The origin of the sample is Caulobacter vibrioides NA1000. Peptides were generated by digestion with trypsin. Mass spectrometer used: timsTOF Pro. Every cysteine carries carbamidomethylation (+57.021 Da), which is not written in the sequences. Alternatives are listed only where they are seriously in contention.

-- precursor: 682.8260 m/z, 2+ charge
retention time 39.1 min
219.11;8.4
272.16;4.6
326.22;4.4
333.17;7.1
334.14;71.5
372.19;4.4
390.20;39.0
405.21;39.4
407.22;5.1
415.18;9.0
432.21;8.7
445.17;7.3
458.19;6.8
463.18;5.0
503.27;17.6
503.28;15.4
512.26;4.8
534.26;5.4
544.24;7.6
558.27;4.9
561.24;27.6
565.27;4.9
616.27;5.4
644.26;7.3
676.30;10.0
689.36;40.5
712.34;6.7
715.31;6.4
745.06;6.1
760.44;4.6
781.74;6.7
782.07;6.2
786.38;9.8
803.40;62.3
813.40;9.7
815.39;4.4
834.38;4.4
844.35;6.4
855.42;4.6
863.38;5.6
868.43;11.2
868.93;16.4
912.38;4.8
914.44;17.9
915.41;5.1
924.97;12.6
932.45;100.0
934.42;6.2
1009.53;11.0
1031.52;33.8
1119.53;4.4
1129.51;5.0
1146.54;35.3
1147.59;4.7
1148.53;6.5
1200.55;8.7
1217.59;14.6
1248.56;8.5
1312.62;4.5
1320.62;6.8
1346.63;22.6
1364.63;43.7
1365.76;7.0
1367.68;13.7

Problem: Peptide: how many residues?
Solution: It has 12 residues.

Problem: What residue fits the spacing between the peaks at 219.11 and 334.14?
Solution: Gap: 115.03 | Match: aspartate (D) | Residue mass: 115.03

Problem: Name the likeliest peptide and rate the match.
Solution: {"FADVENWLGDAK": 0.99}

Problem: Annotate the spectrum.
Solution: 219.11: b2; 333.17: y3; 334.14: b3; 372.19: y4-H2O; 390.20: y4; 415.18: int ADVE; 458.19: int DVEN; 503.28: y5; 544.24: b5-H2O; 565.27: y10-NH3 2+; 676.30: b6; 689.36: y6; 786.38: y7-NH3; 803.40: y7; 914.44: y8-H2O; 915.41: y8-NH3; 932.45: y8; 1031.52: y9; 1129.51: b10-H2O; 1146.54: y10; 1200.55: b11-H2O; 1217.59: y11

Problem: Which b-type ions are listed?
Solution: b2, b3 and b6.

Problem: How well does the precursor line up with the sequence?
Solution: Compared with the calculated m/z (682.8277), the error amounts to -2.5 ppm.

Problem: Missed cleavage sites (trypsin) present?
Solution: Zero.